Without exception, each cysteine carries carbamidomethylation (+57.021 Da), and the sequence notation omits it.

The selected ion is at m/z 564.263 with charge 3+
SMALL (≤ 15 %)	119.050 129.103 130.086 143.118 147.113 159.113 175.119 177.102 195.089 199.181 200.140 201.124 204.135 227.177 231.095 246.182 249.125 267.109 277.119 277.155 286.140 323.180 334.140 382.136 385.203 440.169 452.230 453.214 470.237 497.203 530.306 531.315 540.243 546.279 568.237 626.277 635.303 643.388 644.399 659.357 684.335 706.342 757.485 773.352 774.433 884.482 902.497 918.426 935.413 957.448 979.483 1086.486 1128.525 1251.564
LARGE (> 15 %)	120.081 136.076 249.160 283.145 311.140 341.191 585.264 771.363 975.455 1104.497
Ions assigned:
y1: 147.113
y2: 204.135
y3: 341.191
y4: 470.237
y5: 585.264
y6: 684.335
y7: 771.363
y8: 918.426
y9: 975.455
y10: 1104.497
y11: 1251.564
b2: 277.155
b6: 773.352
y1-H2O: 129.103
y1-NH3: 130.086
y4-H2O: 452.230
y4-NH3: 453.214
y5-NH3: 568.237
y9-H2O: 957.448
y10-H2O: 1086.486
a2: 249.160
internal-HG: 195.089
internal-FE-CO: 249.125
internal-EH: 267.109
internal-FE: 277.119
internal-YF-CO: 283.145
internal-YF: 311.140
internal-FEG: 334.140
internal-DEH: 382.136
internal-YFEG: 497.203
imm. F: 120.081
imm. Y: 136.076
Top hit: YIYFEGFSVDEHGK (99%)
Molecular formula: C80H107N17O24; Calculated mass: 1689.7675 Da; Share of listed intensity explained: 81%; Bonds covered: 12 of 13; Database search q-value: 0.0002; Protein match: Formamidase (SMACR_03522, A0A8S9A2L7); Protein positions: 312-325; Organism: Sordaria macrospora; Neutral mass: 1689.767 Da

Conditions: Organism: Sordaria macrospora. Recorded for this sample: material: mycelium; medium: Sordaria Westergaard's medium with 50 nM biotin and 40 mg/L arginine; time: 4 days growth; treatment: biotin boost 10 µM, 30 min; extract: biotin affinity purification (Strep-Tactin). Cleavage enzyme: trypsin. Spectrometer: Q Exactive HF. Peaks come from MaxQuant's processed lists, in which most multiply charged fragments are given as 1+.